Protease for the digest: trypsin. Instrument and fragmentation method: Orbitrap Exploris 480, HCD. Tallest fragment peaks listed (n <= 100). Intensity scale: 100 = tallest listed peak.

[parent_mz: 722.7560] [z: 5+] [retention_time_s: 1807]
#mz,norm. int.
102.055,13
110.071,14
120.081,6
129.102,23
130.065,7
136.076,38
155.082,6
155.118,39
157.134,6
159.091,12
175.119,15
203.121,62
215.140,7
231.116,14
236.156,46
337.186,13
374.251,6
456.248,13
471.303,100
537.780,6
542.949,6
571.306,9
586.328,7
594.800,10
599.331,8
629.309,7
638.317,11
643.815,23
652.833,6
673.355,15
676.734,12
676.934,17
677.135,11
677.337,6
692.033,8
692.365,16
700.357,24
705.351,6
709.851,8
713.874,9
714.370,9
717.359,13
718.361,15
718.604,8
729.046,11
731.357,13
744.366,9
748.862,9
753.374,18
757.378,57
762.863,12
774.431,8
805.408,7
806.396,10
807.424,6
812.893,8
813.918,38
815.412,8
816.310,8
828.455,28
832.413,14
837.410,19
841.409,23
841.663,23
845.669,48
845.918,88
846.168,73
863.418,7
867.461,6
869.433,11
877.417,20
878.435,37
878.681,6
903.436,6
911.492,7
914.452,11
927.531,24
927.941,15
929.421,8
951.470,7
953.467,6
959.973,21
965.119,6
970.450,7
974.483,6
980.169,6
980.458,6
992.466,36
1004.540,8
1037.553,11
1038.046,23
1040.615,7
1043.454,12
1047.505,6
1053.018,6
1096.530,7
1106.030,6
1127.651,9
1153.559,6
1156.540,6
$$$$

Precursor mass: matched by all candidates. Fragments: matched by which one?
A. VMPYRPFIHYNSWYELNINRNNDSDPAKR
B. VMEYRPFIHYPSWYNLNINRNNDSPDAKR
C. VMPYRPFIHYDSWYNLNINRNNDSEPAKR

Pick A, VMPYRPFIHYNSWYELNINRNNDSDPAKR. b and y ions matched in the spectrum: 27 for A, 15 for B and 9 for C.

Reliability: 99%
Identified fragments: [(471.303, "y4"), (203.121, "a2"), (757.378, "y13²⁺"), (236.156, "y4²⁺"), (136.076, "Imm-Y"), (813.918, "y14²⁺"), (878.435, "y15²⁺"), (992.466, "b15²⁺"), (700.357, "y12²⁺"), (643.815, "y11²⁺"), (959.973, "y16²⁺"), (837.410, "b13-H2O²⁺"), (753.374, "b12²⁺"), (676.934, "y27⁵⁺+i"), (175.119, "y1"), (927.941, "b14²⁺"), (110.071, "Imm-H"), (231.116, "b2"), (102.055, "Imm-E"), (337.186, "y6²⁺"), (731.357, "y18³⁺"), (159.091, "Imm-W"), (676.734, "y27⁵⁺"), (869.433, "y15-H2O²⁺"), (677.135, "y27⁵⁺+2i"), (571.306, "b9²⁺"), (744.366, "b12-H2O²⁺"), (748.862, "y13-NH3²⁺"), (1004.540, "b8"), (709.851, "b11²⁺"), (774.431, "int PYRPFI"), (805.408, "y14-NH3²⁺"), (1096.530, "y18²⁺"), (951.470, "y16-NH3²⁺"), (586.328, "y5"), (374.251, "y3"), (677.337, "y27⁵⁺+3i"), (903.436, "b21³⁺"), (1106.030, "b17²⁺"), (652.833, "b10²⁺"), (542.949, "y14³⁺"), (120.081, "Imm-F"), (1153.559, "y19²⁺"), (1053.018, "y17²⁺")]